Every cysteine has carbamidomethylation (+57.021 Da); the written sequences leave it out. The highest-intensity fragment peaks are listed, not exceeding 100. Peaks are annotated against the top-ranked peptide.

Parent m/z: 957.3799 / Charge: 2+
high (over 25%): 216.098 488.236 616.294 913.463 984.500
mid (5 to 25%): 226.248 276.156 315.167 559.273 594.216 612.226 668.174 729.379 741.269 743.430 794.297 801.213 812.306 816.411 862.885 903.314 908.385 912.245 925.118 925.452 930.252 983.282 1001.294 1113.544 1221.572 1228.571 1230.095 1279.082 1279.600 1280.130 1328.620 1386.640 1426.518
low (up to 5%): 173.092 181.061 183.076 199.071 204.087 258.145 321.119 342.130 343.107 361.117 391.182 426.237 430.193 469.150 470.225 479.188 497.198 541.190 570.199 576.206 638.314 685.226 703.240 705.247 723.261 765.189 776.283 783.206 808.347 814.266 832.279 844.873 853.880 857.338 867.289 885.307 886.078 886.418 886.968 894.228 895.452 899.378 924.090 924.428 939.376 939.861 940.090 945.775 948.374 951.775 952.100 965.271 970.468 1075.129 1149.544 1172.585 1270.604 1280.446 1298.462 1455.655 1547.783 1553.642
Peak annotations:
276.16,y(2)
391.18,y(3)
488.24,y(4)
559.27,y(5)
616.29,y(6)
729.38,y(7)
816.41,y(8)
913.46,y(9)
984.50,y(10)
1113.54,y(11)
1228.57,y(12)
1386.64,y(14)
1553.64,y(15)
857.34,y(16)++
361.12,b(3)
801.21,b(7)
930.25,b(8)
1001.29,b(9)
1298.46,b(12)
1426.52,b(14)
258.15,y(2)-H2O
470.23,y(4)-H2O
895.45,y(9)-H2O
1455.66,y(15)-H3PO4
808.35,y(16)-H3PO4++
183.08,b(2)-H2O
343.11,b(3)-H2O
668.17,b(6)-H2O
703.24,b(7)-H3PO4
783.21,b(7)-H2O
832.28,b(8)-H3PO4
912.25,b(8)-H2O
903.31,b(9)-H3PO4
983.28,b(9)-H2O
1280.45,b(12)-H2O
173.09,a(2)
908.39,p-H3PO4++
948.37,p-H2O++
342.13,int. PDE
426.24,int. PSLGA
Top hit: EACS(ph)GTDEAPSLGAPDEK (confidence 0.99)
Modifications: phosphorylation on S4; Elemental formula: C73H117N20O36PS; Error: +2.9 ppm; Explained intensity: 59%; Cleavages seen: 14 of 17; Residues the ladder does not order: E1-A2, G5-T6, E17-K18

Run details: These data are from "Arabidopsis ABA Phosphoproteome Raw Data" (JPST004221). Sample: Arabidopsis thaliana. The sample: strain: Col-0; genotype: wild type; material: shoot; treatment: abscisic acid (ABA); dose: 50 µM; time: 90 min; extract: phosphopeptide enrichment (HAMMOC). The proteins were cleaved with trypsin. Spectra were recorded on Q Exactive using HCD fragmentation.